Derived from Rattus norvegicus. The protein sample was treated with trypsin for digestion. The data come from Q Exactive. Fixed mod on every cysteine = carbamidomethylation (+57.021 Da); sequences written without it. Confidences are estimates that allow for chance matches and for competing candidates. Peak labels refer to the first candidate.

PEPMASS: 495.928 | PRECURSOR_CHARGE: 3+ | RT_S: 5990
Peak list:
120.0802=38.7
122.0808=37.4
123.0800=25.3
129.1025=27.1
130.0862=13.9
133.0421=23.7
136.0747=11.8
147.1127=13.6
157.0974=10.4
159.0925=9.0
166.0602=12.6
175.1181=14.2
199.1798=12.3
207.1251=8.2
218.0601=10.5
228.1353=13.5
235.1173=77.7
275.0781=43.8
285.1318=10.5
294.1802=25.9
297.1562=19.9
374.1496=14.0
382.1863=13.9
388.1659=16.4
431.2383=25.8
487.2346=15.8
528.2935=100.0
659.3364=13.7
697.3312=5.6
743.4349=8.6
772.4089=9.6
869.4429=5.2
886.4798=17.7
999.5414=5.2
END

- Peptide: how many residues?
  The peptide is 13 residues long.

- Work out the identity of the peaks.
  528.29	y4
235.12	int PH
120.08	immonium F
129.10	a2
294.18	y2
431.24	y3
133.04	immonium C(cam)
388.17	int GGCL
487.23	b5
374.15	b4
130.09	y1-NH3
382.19	int PHF
659.34	y5
147.11	y1
228.14	int LN
218.06	int GC
157.10	b2
772.41	y6
207.13	int PH-CO
697.33	b7-NH3
999.54	y8
869.44	y7-NH3

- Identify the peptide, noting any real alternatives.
  1. VGGCLLNLMPHFK, probability 99%

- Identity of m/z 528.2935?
  The ion observed at m/z 528.2935 is y4. It represents the last 4 residues (PHFK), charge 1+.

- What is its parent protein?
  Rho guanine nucleotide exchange factor 6 (Arhgef6, Q5XXR3), residues 316 to 328 (shared; other genes: 1).

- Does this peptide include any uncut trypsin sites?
  It has none.

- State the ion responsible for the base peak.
  The peak at m/z 528.2935 belongs to y4, i.e. the last 4 residues (PHFK), charge 1+.